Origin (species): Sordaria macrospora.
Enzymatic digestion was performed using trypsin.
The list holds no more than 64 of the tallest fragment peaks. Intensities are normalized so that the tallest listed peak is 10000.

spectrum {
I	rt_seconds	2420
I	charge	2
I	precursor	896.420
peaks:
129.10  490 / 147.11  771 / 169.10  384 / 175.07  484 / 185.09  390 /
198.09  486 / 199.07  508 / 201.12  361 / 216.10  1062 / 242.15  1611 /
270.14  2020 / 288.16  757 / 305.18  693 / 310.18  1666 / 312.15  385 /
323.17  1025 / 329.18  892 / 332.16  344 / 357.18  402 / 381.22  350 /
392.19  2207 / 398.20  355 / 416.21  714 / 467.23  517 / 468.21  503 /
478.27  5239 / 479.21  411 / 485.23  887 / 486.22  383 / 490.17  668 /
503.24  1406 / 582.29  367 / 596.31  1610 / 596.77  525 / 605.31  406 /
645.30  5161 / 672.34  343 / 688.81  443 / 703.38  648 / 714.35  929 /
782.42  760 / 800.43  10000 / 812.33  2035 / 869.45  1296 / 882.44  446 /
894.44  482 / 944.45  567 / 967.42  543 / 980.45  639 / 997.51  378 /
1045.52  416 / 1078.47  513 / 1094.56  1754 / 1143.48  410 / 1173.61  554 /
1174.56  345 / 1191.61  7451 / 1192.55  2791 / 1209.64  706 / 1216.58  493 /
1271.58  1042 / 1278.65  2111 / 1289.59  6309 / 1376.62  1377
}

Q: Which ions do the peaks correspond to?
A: 129.10 is y1-18, 147.11 is y1, 169.10 is int PA, 175.07 is b2, 185.09 is int SP, 198.09 is int QS-18, 201.12 is int SL, 216.10 is int QS, 242.15 is int LQ, 270.14 is b3-18, 288.16 is b3, 310.18 is y2, 323.17 is int PPQ, 329.18 is int SLQ, 332.16 is int PAY, 381.22 is y3, 398.20 is b4-18, 416.21 is b4, 478.27 is y4, 485.23 is b5-18, 486.22 is b5-17, 490.17 is int PPQS[Phospho], 503.24 is b5, 582.29 is b6-18, 596.31 is y11-98^2, 596.77 is y10^2, 645.30 is y11^2, 688.81 is y12^2, 703.38 is y6, 800.43 is y7, 869.45 is y8-98, 894.44 is b9-98, 967.42 is y8, 997.51 is y9-98, 1094.56 is y10-98, 1191.61 is y11-98, 1271.58 is y11-18, 1278.65 is y12-98, 1289.59 is y11, 1376.62 is y12

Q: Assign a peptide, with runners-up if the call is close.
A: {"SSLQSPPQS[Phospho]PPQPAYK": "99%"}

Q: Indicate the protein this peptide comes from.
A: BTB domain-containing protein (SMACR_07310, A0A8S8ZHR1), residues 897 to 912.

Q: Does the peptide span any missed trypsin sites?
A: None present.

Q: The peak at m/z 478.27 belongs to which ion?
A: The ion y4 gives the peak at m/z 478.27; it corresponds to the last 4 residues (PAYK), charge 1+.